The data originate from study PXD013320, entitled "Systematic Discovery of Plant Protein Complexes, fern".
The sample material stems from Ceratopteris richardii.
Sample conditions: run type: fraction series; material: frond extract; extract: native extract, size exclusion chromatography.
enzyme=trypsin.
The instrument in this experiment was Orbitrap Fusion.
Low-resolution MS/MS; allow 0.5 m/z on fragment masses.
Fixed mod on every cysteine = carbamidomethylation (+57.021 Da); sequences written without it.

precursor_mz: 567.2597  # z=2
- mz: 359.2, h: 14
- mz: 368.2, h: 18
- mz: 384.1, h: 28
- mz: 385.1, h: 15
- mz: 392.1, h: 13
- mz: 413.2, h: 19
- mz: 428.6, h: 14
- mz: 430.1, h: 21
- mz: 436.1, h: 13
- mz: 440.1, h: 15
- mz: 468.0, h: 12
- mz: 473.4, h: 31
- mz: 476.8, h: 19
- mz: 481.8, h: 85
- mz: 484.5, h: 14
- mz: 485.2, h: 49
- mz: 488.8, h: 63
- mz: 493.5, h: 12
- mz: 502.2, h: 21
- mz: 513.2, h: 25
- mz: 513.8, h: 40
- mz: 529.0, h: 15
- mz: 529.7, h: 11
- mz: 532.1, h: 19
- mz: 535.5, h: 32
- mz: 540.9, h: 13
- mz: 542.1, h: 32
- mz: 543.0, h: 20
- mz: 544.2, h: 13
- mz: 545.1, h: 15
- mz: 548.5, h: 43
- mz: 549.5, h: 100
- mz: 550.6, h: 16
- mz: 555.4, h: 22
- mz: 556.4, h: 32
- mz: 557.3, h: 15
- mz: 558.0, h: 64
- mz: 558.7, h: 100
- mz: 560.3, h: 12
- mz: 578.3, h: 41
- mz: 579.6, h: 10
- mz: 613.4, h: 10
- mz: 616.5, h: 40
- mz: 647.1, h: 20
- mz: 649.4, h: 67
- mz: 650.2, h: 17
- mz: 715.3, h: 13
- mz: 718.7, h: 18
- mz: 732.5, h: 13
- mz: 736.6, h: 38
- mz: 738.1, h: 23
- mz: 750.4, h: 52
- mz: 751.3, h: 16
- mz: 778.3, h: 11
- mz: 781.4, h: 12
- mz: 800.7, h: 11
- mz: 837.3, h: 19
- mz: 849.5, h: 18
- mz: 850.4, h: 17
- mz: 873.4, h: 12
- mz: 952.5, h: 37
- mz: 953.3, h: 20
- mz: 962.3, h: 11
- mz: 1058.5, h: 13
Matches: {"THEPIATSDY": "almost certain, 99%"}
Calculated monoisotopic mass: 1132.5037 Da | Error: +1.0 ppm | Explained intensity: 30% | Bond coverage: 6 of 9 | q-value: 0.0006 | Organism: Ceratopteris richardii | Neutral mass: 1132.505 Da | Order not fixed by the main ion series: T1-E3, P4-I5
Marked peaks:
- mz: 359.2, h: 14, ann: none
- mz: 368.2, h: 18, ann: b3+
- mz: 384.1, h: 28, ann: y3+
- mz: 385.1, h: 15, ann: none
- mz: 392.1, h: 13, ann: none
- mz: 413.2, h: 19, ann: none
- mz: 428.6, h: 14, ann: none
- mz: 430.1, h: 21, ann: none
- mz: 436.1, h: 13, ann: none
- mz: 440.1, h: 15, ann: none
- mz: 468.0, h: 12, ann: none
- mz: 473.4, h: 31, ann: none
- mz: 476.8, h: 19, ann: none
- mz: 481.8, h: 85, ann: none
- mz: 484.5, h: 14, ann: none
- mz: 485.2, h: 49, ann: y4+
- mz: 488.8, h: 63, ann: none
- mz: 493.5, h: 12, ann: none
- mz: 502.2, h: 21, ann: none
- mz: 513.2, h: 25, ann: none
- mz: 513.8, h: 40, ann: none
- mz: 529.0, h: 15, ann: none
- mz: 529.7, h: 11, ann: none
- mz: 532.1, h: 19, ann: none
- mz: 535.5, h: 32, ann: none
- mz: 540.9, h: 13, ann: none
- mz: 542.1, h: 32, ann: none
- mz: 543.0, h: 20, ann: none
- mz: 544.2, h: 13, ann: none
- mz: 545.1, h: 15, ann: none
- mz: 548.5, h: 43, ann: none
- mz: 549.5, h: 100, ann: none
- mz: 550.6, h: 16, ann: none
- mz: 555.4, h: 22, ann: none
- mz: 556.4, h: 32, ann: y5+
- mz: 557.3, h: 15, ann: y5+ M+1
- mz: 558.0, h: 64, ann: parent-H2O++
- mz: 558.7, h: 100, ann: none
- mz: 560.3, h: 12, ann: b5-H2O+
- mz: 578.3, h: 41, ann: b5+
- mz: 579.6, h: 10, ann: none
- mz: 613.4, h: 10, ann: none
- mz: 616.5, h: 40, ann: none
- mz: 647.1, h: 20, ann: none
- mz: 649.4, h: 67, ann: b6+
- mz: 650.2, h: 17, ann: b6+ M+1
- mz: 715.3, h: 13, ann: none
- mz: 718.7, h: 18, ann: none
- mz: 732.5, h: 13, ann: b7-H2O+
- mz: 736.6, h: 38, ann: none
- mz: 738.1, h: 23, ann: none
- mz: 750.4, h: 52, ann: b7+
- mz: 751.3, h: 16, ann: b7+ M+1
- mz: 778.3, h: 11, ann: none
- mz: 781.4, h: 12, ann: none
- mz: 800.7, h: 11, ann: none
- mz: 837.3, h: 19, ann: b8+
- mz: 849.5, h: 18, ann: none
- mz: 850.4, h: 17, ann: none
- mz: 873.4, h: 12, ann: none
- mz: 952.5, h: 37, ann: b9+
- mz: 953.3, h: 20, ann: b9+ M+1
- mz: 962.3, h: 11, ann: none
- mz: 1058.5, h: 13, ann: none